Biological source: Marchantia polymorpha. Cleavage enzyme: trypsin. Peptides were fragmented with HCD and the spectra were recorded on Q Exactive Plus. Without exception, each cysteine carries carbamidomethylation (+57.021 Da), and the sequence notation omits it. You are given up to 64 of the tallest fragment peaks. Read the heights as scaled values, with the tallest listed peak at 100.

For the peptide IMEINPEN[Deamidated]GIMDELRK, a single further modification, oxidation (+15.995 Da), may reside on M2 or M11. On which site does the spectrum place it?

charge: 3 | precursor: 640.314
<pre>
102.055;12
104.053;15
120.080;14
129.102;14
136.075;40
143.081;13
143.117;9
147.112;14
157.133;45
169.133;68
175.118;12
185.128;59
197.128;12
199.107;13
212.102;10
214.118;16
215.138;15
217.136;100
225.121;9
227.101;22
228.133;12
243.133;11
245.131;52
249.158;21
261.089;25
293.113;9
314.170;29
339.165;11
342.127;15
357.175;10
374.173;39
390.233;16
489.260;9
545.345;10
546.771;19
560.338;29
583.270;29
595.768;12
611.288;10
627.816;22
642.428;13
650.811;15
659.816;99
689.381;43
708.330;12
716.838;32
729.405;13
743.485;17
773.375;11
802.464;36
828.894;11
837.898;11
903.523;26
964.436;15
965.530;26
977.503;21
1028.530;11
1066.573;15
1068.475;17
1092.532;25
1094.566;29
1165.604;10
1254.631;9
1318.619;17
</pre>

b2 at 245.131, b3 at 374.173 and y11^2+ at 659.816 will fit M11 but will not fit M2. The modification is on M11: IMEINPEN[Deamidated]GIM[Oxidation]DELRK.

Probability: 99%
Fragment assignments: 102.055 -> imm. E | 104.053 -> imm. M | 129.102 -> y1-18 | 147.112 -> y1 | 217.136 -> a2 | 245.131 -> b2 | 339.165 -> internal EIN-18 | 342.127 -> internal PEN[Deamidated] | 357.175 -> internal EIN | 374.173 -> b3 | 489.260 -> y8^2+ | 545.345 -> y4 | 546.771 -> y9^2+ | 611.288 -> y10^2+ | 627.816 -> y11-64^2+ | 650.811 -> y11-18^2+ | 659.816 -> y11^2+ | 708.330 -> y12-17^2+ | 716.838 -> y12^2+ | 773.375 -> y13^2+ | 828.894 -> y14-18^2+ | 837.898 -> y14^2+ | 977.503 -> y8 | 1028.530 -> y9-64 | 1092.532 -> y9 | 1254.631 -> y11-64 | 1318.619 -> y11